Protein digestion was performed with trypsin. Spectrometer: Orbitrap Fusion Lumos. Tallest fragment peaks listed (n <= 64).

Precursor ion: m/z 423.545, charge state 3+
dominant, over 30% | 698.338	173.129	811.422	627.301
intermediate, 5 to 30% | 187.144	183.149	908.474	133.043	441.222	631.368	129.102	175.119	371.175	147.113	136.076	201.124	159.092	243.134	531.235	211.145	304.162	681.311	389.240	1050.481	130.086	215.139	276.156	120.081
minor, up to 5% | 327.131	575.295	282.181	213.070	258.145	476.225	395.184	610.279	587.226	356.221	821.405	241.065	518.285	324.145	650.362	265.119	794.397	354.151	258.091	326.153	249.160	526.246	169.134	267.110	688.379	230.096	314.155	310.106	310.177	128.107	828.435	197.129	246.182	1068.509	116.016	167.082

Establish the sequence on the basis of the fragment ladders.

The uncharged mass of the precursor at m/z 423.545 (3+) is 1267.613 Da.

From a start of water plus a proton (19.018), the y ions read from the C-terminal end:
y1 175.119: +156.101 = R
y2 304.162: +129.043 = E
y3 441.222: +137.060 = H
y4 627.301: +186.079 = W
y5 698.338: +71.037 = A
y6 811.422: +113.084 = L/I
y7 908.474: +97.052 = P
y8 1068.509: +160.035 = C(+57.02)
The gap from the last y ion to the whole peptide (MH+) is 200.11, which corresponds to possibly L/I + S, or T + V (order not shown)

Reading, N- to C-terminus: <gap 200.11>C[+57.0215]PLAWHER (unresolved stretches are given as masses). Mass does not tell L from I, so L stands for either.

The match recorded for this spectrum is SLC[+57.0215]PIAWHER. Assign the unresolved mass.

Gap 200.11 -> SL (200.116)
Calculated mass 1267.613 Da; observed 1267.613 Da.

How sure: confident, 99%
Assigned peaks: 133.043 (imm. C(cam)), 159.092 (imm. W), 173.129 (a2), 175.119 (y1), 183.149 (internal-PI-CO), 201.124 (b2), 211.145 (internal-PI), 230.096 (internal-C[+57.0215]P-CO), 258.091 (internal-C[+57.0215]P), 267.110 (internal-HE), 282.181 (internal-PIA), 304.162 (y2), 314.155 (y4²⁺), 324.145 (internal-WH), 371.175 (internal-LC[+57.0215]P), 395.184 (internal-AWH), 441.222 (y3), 526.246 (y8-NH3²⁺), 610.279 (y4-NH3), 627.301 (y4), 681.311 (y5-NH3), 698.338 (y5), 794.397 (y6-NH3), 811.422 (y6), 908.474 (y7), 1068.509 (y8)